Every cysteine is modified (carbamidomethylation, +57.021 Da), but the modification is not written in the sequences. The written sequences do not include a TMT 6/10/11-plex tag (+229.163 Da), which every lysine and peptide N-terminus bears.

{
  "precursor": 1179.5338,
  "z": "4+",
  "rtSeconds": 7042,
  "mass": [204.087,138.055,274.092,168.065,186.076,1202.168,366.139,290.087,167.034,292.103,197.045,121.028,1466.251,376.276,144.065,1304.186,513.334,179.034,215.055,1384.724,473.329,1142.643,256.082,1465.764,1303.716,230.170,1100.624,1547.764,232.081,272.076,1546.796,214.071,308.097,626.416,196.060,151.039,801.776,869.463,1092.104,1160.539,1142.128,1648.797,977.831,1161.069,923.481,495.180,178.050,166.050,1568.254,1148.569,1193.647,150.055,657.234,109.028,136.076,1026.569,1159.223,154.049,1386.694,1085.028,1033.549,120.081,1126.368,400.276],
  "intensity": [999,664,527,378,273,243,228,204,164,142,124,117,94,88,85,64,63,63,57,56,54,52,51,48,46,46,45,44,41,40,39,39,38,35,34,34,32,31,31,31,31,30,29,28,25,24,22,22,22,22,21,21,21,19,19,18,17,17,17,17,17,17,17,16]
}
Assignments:
376.28	y1
513.33	y2
626.42	y3
1026.57	y7
400.28	b2
138.06	ox HexNAc fragment
144.07	ox HexNAc fragment
168.07	ox HexNAc-2H2O
186.08	ox HexNAc-H2O
204.09	ox HexNAc
366.14	ox HexHexNAc
801.78	Y1^3+
869.46	Y2^3+
923.48	Y3^3+
1100.62	Y0^2+
1202.17	Y1^2+
1384.72	Y3^2+
1465.76	Y4^2+
120.08	imm F
230.17	whole tag
What it could be:
1. GLGFNLTELAEAEIHK carrying about 2515 Da of N-glycan of unsettled composition	very likely, 90%
Neutral mass: 4714.106 Da

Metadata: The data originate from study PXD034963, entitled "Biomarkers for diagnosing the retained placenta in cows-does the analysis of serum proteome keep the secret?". This sample is of Bos taurus origin. The sample: material: serum; time: 12-24 h after calving; mixed groups: retained placenta and physiologic puerperium samples plus pooled internal standard. Digestion: trypsin. Spectra were acquired on Q Exactive.